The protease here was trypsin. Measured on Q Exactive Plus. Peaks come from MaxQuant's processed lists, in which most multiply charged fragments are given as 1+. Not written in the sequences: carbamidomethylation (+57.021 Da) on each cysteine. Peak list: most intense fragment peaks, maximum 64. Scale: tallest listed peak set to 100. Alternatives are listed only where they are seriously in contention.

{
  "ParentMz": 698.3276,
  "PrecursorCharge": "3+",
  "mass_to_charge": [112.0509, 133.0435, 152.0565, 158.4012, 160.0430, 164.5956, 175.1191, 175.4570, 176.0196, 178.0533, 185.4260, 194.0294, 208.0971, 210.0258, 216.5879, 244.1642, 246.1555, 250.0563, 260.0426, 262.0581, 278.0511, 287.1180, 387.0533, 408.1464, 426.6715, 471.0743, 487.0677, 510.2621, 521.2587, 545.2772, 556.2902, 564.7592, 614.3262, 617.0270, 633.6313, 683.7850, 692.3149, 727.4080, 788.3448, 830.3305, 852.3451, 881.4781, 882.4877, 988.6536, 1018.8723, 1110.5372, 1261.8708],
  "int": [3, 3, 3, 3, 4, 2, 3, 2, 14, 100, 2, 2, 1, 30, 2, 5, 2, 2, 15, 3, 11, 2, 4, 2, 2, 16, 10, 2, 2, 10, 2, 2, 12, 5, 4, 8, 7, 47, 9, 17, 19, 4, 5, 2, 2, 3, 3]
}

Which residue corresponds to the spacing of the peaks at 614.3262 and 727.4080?
The spacing comes out at 113.0818. That corresponds to leucine or isoleucine (L/I), residue mass 113.0841.

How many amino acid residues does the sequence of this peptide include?
The peptide has 19 residues.

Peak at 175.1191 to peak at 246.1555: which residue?
The observed gap, 71.0364, agrees with the residue mass of alanine (A), 71.0371.

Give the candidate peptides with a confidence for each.
SGARIEIPGCSLCM[Oxidation]GNQAR
Chance of being right: 99%

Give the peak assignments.
133.0435: C(cam) immonium, 175.1191: y1, 246.1555: y2, 426.6715: y7^2+, 521.2587: b10^2+, 545.2772: y5, 614.3262: b6, 683.7850: y12^2+, 692.3149: y6, 727.4080: b7, 788.3448: y7-CH4SO, 852.3451: y7, 881.4781: b9, 1110.5372: b11-H2O

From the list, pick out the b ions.
b6, b7, b9 and b10.